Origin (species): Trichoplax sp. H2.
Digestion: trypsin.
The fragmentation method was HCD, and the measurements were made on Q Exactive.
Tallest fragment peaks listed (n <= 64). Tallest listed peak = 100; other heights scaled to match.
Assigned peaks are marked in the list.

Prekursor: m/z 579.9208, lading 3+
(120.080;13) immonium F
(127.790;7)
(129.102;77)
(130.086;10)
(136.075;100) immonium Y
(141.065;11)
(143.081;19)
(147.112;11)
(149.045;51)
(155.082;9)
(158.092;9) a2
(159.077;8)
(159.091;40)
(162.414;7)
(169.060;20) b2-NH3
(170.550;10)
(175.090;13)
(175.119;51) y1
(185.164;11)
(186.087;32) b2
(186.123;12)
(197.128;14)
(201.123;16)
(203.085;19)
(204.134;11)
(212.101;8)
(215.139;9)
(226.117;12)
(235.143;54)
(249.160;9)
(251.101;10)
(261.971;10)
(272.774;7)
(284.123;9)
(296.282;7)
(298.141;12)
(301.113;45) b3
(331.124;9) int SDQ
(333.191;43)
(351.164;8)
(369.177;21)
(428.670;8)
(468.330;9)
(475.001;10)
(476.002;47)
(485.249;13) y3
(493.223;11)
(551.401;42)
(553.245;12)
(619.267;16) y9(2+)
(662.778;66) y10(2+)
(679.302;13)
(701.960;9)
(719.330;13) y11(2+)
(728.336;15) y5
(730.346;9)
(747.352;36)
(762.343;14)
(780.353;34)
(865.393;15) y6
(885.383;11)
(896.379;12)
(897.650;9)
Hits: {"ANDISDQEHQDFYR": "high, 99%"}
Modifications: none | Elemental formula: C73H104N22O28 | Calculated mass: 1736.7390 Da | Mass error: +0.9 ppm | Share of listed intensity explained: 33% | Bond coverage: 8 of 13 | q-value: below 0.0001 | Source protein: Heat shock protein 75 kDa, mitochondrial (TRIADDRAFT_25786, B3RX84) | Residues the ladder does not order: A1-N2, D6-E8, Q10-D11, F12-Y13